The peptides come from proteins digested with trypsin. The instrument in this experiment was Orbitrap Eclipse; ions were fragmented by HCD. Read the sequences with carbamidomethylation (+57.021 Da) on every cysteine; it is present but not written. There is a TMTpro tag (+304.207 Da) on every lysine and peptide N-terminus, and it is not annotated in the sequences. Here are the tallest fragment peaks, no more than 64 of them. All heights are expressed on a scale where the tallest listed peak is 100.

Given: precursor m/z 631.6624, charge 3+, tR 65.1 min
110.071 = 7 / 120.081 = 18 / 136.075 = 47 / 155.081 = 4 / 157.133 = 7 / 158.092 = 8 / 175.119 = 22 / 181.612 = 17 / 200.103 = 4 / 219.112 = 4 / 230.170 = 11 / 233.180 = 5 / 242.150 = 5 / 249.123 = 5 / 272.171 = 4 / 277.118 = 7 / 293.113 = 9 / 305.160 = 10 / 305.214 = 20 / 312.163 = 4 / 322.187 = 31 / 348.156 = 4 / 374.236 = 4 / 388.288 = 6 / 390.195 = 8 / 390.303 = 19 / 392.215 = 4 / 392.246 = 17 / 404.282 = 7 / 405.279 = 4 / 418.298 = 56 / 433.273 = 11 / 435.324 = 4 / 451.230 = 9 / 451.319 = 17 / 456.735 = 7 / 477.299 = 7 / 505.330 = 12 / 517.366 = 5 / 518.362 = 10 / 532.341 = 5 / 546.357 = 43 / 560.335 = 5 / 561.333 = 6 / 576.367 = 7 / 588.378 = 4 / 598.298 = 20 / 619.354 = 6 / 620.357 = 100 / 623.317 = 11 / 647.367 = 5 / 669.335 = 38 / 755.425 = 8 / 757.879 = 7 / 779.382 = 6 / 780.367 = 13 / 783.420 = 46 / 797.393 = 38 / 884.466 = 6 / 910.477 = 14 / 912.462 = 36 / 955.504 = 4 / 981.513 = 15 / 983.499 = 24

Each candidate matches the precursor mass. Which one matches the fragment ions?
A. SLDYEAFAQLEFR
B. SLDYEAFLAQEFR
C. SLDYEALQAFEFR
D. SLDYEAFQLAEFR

It is C, SLDYEALQAFEFR. b and y ions matched in the spectrum: 11 for A, 11 for B, 14 for C and 11 for D.

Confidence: very high, 99%
Assigned peaks: y1 = 175.12, y2 = 322.19, y3 = 451.23, y4 = 598.30, y5 = 669.34, y6 = 797.39, y7 = 910.48, y8 = 981.51, b1 = 392.25, b2 = 505.33, b3 = 620.36, b4 = 783.42, b5 = 912.46, b6 = 983.50, y1-NH3 = 158.09, y2-NH3 = 305.16, y6-H2O = 779.38, y6-NH3 = 780.37, y6-H2O^2+ = 390.20, a4 = 755.43, a5 = 884.47, a6 = 955.50, internal-QA = 200.10, internal-AF = 219.11, internal-LQ = 242.15, internal-FE-CO = 249.12, internal-FE = 277.12, internal-YE = 293.11, internal-AFE = 348.16, immonium F = 120.08, immonium Y = 136.08, intact tag = 305.21